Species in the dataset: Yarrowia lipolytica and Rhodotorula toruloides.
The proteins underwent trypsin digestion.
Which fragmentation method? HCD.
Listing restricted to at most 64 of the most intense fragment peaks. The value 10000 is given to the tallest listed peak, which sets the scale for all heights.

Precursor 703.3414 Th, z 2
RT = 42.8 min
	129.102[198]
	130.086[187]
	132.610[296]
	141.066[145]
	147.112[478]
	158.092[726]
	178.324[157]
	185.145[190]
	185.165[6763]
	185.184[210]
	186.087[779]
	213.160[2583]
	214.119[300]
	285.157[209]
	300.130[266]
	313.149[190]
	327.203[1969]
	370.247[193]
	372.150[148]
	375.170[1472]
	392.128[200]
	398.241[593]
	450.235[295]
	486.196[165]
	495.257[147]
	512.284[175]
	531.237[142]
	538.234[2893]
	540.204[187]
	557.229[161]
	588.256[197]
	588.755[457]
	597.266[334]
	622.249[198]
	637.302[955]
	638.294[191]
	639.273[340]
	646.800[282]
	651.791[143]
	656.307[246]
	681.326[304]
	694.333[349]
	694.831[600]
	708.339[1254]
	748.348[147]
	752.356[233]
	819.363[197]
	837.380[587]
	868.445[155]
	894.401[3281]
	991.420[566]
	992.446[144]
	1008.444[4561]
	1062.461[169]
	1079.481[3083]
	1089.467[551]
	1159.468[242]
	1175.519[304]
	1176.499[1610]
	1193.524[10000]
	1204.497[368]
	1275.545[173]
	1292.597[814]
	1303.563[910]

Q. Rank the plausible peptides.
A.
1. LVNANGEAVYC[+125.0477]K | secure, 99%

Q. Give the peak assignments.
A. {"147.112": "y1 +K", "375.170": "y2 +C[+125.0477]", "538.234": "y3 +Y", "637.302": "y4 +V", "708.339": "y5 +A", "837.380": "y6 +E", "894.401": "y7 +G", "1008.444": "y8 +N", "1079.481": "y9 +A", "1193.524": "y10 +N", "597.266": "y10^2", "1292.597": "y11 +V", "646.800": "y11^2", "213.160": "b2 +LV", "327.203": "b3 +N", "398.241": "b4 +A", "512.284": "b5 +N", "868.445": "b9", "129.102": "y1-H2O", "130.086": "y1-NH3", "819.363": "y6-H2O", "991.420": "y8-NH3", "1062.461": "y9-NH3", "531.237": "y9-H2O^2", "1175.519": "y10-H2O", "1176.499": "y10-NH3", "588.256": "y10-H2O^2", "588.755": "y10-NH3^2", "495.257": "b5-NH3", "681.326": "b7-NH3", "752.356": "b8-NH3", "185.165": "a2", "370.247": "a4", "694.333": "precursor-H2O^2", "694.831": "precursor-NH3^2", "158.092": "int. NA-CO", "186.087": "int. NA", "214.119": "int. VN", "285.157": "int. VNA", "300.130": "int. NAN", "372.150": "int. ANGE", "392.128": "int. YC[+125.0477]"}

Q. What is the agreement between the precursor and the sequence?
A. Referenced to the computed m/z of 703.3427, the error is -1.8 ppm.

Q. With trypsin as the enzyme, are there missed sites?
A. No site was missed.

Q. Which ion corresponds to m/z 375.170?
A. The peak at m/z 375.170 is the ion y2, which here means the last 2 residues (CK), charge 1+.